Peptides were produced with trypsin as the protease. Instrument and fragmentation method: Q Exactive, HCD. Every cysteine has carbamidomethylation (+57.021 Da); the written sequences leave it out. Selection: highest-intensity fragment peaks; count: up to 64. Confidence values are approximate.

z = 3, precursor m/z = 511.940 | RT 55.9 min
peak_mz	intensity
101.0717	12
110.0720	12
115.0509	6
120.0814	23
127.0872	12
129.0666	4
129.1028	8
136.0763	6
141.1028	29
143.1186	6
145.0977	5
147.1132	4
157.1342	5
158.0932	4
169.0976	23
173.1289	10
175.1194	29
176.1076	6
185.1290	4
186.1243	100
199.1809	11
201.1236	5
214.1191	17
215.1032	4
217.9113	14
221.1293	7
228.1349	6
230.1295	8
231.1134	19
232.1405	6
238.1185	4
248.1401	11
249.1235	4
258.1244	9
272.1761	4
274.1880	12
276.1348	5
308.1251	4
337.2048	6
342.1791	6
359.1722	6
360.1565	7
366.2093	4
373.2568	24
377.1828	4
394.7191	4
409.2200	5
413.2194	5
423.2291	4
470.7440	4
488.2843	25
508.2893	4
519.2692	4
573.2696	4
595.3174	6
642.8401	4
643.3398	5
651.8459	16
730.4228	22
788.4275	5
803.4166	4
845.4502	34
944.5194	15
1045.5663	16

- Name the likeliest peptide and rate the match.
  NVQFTVDK[+114.0429]DVVR (0.99)

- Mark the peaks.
  y1: 175.12
y2: 274.19
y3: 373.26
y4: 488.28
y5: 730.42
y6: 845.45
y6^2: 423.23
y7: 944.52
y8: 1045.57
b2: 214.12
b3: 342.18
y1-17: 158.09
y10-18^2: 651.85
b5-17: 573.27
a2: 186.12
int TV-28: 173.13
int TV: 201.12
int VD: 215.10
int FT-28: 221.13
int VQ: 228.13
int FT-18: 231.11
int QF-28: 248.14
int FT: 249.12
int QF: 276.13
int QFT-18: 359.17
int QFT: 377.18
Q immonium: 101.07
F immonium: 120.08

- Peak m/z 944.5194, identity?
  At m/z 944.5194 the ion is y7, which denotes the last 7 residues (VDKDVVR), charge 1+.

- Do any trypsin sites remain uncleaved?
  Count: 0.